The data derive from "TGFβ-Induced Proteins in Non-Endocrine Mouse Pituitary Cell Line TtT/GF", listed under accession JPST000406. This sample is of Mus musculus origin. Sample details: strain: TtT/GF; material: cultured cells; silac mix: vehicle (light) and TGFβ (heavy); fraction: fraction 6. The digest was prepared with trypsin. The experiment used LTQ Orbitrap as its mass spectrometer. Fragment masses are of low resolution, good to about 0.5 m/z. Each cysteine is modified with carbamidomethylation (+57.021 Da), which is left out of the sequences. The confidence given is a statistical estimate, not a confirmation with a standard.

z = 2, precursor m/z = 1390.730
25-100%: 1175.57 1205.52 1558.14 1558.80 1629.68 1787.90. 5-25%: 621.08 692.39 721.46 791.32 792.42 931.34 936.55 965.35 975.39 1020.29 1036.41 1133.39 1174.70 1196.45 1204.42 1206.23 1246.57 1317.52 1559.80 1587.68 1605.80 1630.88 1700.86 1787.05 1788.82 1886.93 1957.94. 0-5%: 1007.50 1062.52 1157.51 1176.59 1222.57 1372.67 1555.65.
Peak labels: [(721.46, "y7"), (792.42, "y8"), (936.55, "y10"), (1007.50, "y11"), (1175.57, "y13"), (1246.57, "y14"), (1317.52, "y15"), (1558.80, "y18"), (1629.68, "y19"), (1700.86, "y20"), (1787.90, "y21"), (1886.93, "y22"), (1957.94, "y23"), (1205.52, "y29++"), (1222.57, "b15"), (1605.80, "b20"), (1020.29, "y24-H2O++"), (1062.52, "b13-H2O"), (1176.59, "y13 13C"), (1559.80, "y18 13C"), (1788.82, "y21 13C")]
Assignment: LASVPAGGAVAVSAAPGSAAPAAGSAPAAAEEK[+6.0201]
Confidence in the match: strong
Modified residues: a heavy SILAC label on K33
Formula: C113[13C]6H196N34O42
Theoretical neutral mass: 2779.4448 Da
Intensity explained: 68%
Order not shown by the fragments: L1-V4, P5-V10, P16-S18, P21-A22, G24-S25, P27-K33